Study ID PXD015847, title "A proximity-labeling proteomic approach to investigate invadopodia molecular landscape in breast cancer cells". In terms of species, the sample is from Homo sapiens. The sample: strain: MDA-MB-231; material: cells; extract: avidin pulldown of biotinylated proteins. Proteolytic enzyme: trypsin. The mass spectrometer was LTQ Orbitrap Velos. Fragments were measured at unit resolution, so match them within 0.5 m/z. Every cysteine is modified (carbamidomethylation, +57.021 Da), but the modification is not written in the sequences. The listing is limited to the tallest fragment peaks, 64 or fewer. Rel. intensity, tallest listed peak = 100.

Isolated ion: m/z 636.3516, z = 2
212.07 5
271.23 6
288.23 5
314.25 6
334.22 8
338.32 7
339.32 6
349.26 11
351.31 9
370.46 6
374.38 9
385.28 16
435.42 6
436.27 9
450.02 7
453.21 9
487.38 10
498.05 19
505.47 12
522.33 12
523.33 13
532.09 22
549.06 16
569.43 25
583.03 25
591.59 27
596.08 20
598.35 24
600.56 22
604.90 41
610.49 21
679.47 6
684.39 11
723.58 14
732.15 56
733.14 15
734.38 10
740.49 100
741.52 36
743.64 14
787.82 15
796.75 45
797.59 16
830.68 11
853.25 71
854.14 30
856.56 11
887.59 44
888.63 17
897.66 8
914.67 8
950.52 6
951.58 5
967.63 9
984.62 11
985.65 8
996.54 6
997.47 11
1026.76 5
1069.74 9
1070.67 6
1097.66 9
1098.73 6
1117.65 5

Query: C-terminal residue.
Arginine (R).

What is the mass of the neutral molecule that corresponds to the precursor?
1270.689 Da, where the mass equals 2 times (m/z − 1.00728).

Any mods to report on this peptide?
No modifications to list.

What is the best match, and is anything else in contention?
NNRFPNLQLR [0.99]

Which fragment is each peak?
  212.07 b2-NH3
  271.23 y2-NH3
  288.23 y2
  385.28 b3
  522.33 y8++
  740.49 y6
  741.52 y6 iso1
  856.56 b7
  887.59 y7
  888.63 y7 iso1
  967.63 b8-NH3
  984.62 b8
  985.65 b8 iso1
  1026.76 y8-NH3
  1097.66 b9
  1098.73 b9 iso1

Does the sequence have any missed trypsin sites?
Cleavage was missed after R3, for a total of 1.